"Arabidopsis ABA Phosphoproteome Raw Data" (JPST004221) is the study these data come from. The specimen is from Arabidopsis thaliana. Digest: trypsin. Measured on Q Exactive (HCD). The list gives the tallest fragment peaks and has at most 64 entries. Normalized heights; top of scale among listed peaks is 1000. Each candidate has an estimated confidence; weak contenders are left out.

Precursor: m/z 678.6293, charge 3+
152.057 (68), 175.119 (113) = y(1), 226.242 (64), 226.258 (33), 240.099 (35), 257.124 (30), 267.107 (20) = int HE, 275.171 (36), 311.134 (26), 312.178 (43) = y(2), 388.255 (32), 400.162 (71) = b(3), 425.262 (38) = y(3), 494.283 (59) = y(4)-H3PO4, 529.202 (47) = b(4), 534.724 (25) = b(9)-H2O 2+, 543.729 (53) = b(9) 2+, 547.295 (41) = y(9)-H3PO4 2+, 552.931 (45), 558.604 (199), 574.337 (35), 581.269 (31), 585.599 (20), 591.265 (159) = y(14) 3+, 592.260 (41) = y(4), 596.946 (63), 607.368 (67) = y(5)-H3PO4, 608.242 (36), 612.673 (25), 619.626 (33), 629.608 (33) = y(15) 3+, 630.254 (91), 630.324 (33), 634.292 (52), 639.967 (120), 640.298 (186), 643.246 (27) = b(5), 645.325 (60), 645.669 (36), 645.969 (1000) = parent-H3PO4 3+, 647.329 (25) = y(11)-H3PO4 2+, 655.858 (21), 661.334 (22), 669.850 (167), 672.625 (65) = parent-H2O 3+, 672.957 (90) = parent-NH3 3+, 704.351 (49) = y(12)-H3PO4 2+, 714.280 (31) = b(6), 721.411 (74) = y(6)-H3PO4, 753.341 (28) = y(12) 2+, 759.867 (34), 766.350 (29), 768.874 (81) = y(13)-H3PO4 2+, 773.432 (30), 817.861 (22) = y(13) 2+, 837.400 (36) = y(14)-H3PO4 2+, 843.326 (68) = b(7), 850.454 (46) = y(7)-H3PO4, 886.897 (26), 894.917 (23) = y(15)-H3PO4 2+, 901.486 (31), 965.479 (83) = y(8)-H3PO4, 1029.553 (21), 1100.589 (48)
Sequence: FDHENAEKDENLS(+79.97)LHR (prob. 99%)
Molecular formula: C82H125N26O33P
Calculated monoisotopic mass: 2032.8640 Da
Precursor mass error: +1.0 ppm
Order not fixed by the main ion series: K8-D9, E10-L12